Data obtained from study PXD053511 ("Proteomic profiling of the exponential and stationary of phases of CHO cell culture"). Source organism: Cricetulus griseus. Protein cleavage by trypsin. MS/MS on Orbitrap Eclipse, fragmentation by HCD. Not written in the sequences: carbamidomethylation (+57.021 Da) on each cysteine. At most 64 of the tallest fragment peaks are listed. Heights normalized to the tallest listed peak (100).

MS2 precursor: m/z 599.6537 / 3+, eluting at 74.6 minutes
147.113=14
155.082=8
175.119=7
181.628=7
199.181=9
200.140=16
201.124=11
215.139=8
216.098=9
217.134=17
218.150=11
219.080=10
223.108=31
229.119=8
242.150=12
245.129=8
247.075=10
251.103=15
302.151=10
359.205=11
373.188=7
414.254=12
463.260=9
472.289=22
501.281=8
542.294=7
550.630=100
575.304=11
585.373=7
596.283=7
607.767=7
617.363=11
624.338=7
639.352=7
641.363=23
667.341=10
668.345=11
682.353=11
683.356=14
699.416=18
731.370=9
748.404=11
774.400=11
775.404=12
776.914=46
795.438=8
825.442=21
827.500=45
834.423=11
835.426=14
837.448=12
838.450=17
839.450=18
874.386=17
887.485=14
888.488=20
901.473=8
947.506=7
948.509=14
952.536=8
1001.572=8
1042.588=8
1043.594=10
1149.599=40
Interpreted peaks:
y1 +K: 147.113
y2 +A: 218.150
y10: 1149.599
y10(2+): 575.304
y11(2+) +K: 639.352
y13(2+) +FA: 748.404
y14(2+) +G: 776.914
y15(2+) +P: 825.442
y15(3+): 550.630
b2 +FP: 245.129
b3 +G: 302.151
y2-H2O: 200.140
y2-NH3: 201.124
a2: 217.134
internal PGFA: 373.188
internal PGFAK: 501.281
Likeliest peptide: FPGFAKPGMEQYLLAK, probability 90%
Theoretical neutral mass: 1795.9331 Da
Cleavages seen: 7 of 15
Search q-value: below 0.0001
Precursor neutral mass: 1795.939 Da
Stretches of unproven order: F4-A5, P7-L14
Probable second peptide in the scan: LQVSNVLSQPLTQAAVK [z=3] - b2 242.150, b5 542.294, y6 617.363, b6 641.363, y8 827.500, y10 1042.588